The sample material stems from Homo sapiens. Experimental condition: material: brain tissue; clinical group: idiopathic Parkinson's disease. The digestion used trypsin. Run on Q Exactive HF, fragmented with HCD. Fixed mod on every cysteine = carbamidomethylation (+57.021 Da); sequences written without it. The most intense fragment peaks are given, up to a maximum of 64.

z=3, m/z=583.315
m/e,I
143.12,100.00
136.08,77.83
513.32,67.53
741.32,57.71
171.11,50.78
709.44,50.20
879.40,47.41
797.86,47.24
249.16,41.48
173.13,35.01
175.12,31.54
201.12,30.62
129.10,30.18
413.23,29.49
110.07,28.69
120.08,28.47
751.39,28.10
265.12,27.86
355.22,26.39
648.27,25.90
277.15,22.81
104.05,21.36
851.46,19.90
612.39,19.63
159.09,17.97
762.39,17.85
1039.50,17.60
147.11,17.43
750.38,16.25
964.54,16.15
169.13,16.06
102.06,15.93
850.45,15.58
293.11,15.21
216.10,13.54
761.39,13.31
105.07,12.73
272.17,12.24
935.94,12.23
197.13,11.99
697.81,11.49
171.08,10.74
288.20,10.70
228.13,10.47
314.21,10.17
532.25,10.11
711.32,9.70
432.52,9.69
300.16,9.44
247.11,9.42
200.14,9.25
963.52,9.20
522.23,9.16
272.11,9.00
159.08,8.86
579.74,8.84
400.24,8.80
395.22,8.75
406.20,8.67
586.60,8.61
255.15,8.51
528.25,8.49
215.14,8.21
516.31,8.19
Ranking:
- GTMGNHLLTNPVLQPR 99%
PTMs: none
Molecular formula: C75H126N24O22S
Calculated monoisotopic mass: 1746.9199 Da
Matched intensity: 22%
Backbone bonds with an ion: 7 of 15
Taxon: Homo sapiens
Measured neutral mass: 1746.923 Da
Peak labels:
y1: 175.12
y2: 272.17
y4: 513.32
y5: 612.39
y6: 709.44
y6^2+: 355.22
b2: 159.08
b7: 711.32
b10: 1039.50
y2-17: 255.15
b3-18: 272.11
immonium M: 104.05
immonium H: 110.07